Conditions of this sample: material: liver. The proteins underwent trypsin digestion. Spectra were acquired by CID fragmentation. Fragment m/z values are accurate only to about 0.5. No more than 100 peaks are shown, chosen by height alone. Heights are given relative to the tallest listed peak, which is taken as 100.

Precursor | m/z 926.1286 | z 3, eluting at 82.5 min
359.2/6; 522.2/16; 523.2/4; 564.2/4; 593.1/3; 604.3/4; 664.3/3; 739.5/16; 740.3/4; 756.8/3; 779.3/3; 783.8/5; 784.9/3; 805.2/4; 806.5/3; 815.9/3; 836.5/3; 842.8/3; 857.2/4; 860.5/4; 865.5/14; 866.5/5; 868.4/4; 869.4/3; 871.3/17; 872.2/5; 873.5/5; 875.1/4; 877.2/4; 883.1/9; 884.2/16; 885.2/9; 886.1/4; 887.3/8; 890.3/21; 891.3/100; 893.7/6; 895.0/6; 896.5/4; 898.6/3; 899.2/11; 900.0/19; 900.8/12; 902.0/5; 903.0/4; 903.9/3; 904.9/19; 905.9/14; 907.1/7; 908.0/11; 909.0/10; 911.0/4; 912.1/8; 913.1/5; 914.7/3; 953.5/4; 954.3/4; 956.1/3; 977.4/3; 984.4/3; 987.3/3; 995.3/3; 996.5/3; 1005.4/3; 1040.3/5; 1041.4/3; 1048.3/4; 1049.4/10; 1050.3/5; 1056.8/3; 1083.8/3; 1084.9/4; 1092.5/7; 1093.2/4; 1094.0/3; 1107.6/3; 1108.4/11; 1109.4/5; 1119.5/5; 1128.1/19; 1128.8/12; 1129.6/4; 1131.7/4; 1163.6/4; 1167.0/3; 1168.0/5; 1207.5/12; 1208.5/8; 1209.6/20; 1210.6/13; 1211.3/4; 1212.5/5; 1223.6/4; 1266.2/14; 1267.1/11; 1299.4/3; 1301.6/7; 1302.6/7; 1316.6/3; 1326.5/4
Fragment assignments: {"891.3": "y17++", "1209.6": "b23++", "1128.1": "b22++", "522.2": "y4", "739.5": "b14++", "1266.2": "b24++", "1207.5": "b11", "1108.4": "b10", "1208.5": "b11 iso1", "359.2": "y3", "1040.3": "y10", "1109.4": "b10 iso1", "523.2": "y4 iso1", "953.5": "y9", "779.3": "y7", "1041.4": "y10 iso1", "995.3": "b9", "593.1": "y5", "1299.4": "y12", "664.3": "y6"}
Proposed peptides:
  [Carbamidomethyl]-VPPETIDSVIVGNVMQSSSDAAYLAR - 50%
  VPPE[Carbamidomethyl]TIDSVIVGNVMQSSSDAAYLAR - 5%
  other - 45%
The peaks do not settle the modification site.